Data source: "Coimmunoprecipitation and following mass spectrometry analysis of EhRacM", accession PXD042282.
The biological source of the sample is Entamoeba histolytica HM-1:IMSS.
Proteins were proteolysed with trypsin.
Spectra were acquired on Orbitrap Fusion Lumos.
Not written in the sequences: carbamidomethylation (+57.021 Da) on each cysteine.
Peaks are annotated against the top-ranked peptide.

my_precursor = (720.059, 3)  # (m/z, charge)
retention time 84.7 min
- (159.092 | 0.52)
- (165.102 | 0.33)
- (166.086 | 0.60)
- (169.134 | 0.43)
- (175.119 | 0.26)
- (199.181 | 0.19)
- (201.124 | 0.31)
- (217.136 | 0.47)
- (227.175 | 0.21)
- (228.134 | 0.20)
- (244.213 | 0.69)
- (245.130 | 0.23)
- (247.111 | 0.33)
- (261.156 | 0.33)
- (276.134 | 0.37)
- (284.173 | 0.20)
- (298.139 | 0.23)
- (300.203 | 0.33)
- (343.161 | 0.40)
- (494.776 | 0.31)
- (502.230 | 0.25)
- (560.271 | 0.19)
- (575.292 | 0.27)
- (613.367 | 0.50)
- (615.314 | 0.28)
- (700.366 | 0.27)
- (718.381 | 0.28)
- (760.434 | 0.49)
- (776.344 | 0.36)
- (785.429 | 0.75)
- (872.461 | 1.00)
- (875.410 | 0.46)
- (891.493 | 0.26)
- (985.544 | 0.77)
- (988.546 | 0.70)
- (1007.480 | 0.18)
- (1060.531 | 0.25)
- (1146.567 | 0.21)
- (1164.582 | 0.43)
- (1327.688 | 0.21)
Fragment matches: b2 (247.111), y2 (284.173), internal LND (343.161), y5 (575.292), b7-H2O (700.366), b7 (718.381), y7 (785.429), y8 (872.461), y9 (985.544), b10 (1060.531), y12 (1327.688)
Assignment: VM(+15.99)TGSIILNDIISPLGSFHK
Confidence: high, 90%
Formula: C97H160N24O29S
Calculated monoisotopic mass: 2157.1504 Da
Share of listed intensity explained: 31%
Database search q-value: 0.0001
Observed mass: 2157.155 Da
Residues whose order the peaks leave open: V1-M2, T3-I7, N9-D10, P14-L15, G16-F18, H19-K20